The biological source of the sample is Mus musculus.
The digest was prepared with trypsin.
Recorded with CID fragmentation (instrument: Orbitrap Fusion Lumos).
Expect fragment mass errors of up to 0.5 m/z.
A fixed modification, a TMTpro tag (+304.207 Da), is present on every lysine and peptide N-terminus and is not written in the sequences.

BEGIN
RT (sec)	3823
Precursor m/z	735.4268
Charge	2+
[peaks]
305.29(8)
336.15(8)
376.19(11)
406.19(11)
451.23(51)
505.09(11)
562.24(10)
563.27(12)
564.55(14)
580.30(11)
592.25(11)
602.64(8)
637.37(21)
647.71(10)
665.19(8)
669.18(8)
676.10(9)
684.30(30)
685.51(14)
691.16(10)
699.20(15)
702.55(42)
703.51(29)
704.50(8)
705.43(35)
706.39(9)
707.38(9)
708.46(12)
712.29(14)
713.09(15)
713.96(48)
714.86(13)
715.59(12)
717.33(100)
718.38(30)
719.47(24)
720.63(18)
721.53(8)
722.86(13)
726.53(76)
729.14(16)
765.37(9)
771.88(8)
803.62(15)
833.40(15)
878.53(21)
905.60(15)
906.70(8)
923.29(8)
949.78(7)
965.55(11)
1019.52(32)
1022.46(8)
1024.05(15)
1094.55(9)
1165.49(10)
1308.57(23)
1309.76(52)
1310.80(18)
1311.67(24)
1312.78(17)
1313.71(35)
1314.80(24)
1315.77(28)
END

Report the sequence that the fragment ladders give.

At charge 2+, a precursor m/z of 735.4268 gives a neutral mass of 1468.839 Da.

y series, C-terminal residue first, counted from water plus a proton (19.018):
y1 451.23: +432.21 = K(+304.21)
y2 580.30: +129.07 = E
y3 637.37: +57.07 = G
y4 765.37: +128.00 = Q
y5 878.53: +113.16 = L/I
Intact peptide (MH+) less the final y ion: 591.32 = a gap, perhaps M + R, or T + W, after taking off the terminal +304.21

b ladder, starting at 1.007 for a proton, read from the N-terminus:
b? 592.25: +591.24 = a gap, perhaps M + R, or T + W, after taking off the terminal +304.21
b? 705.43: +113.18 = L/I
b? 833.40: +127.97 = Q
b? 1019.52: +186.12 = a gap, perhaps W, or A + D, or E + G, or S + V
Last b ion to whole peptide (MH+, less water): 432.32 = K(+304.21)

Combined: (591.24 Da)LQGEK. These steps give only the mass of each gap. Mass does not tell L from I, so L stands for either.

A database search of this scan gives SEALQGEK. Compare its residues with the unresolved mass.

591.24 Da is (+304.21)-SEA, whose residues add up to 591.319.
Its calculated mass is 1468.838 Da, and the precursor gives 1468.839.

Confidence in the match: 0.98
Annotation: 451.23 [y1]; 563.27 [y2-NH3]; 580.30 [y2]; 592.25 [b3]; 637.37 [y3]; 705.43 [b4]; 706.39 [b4 isotope]; 726.53 [parent-H2O^2]; 765.37 [y4]; 833.40 [b5]; 878.53 [y5]; 1019.52 [b7]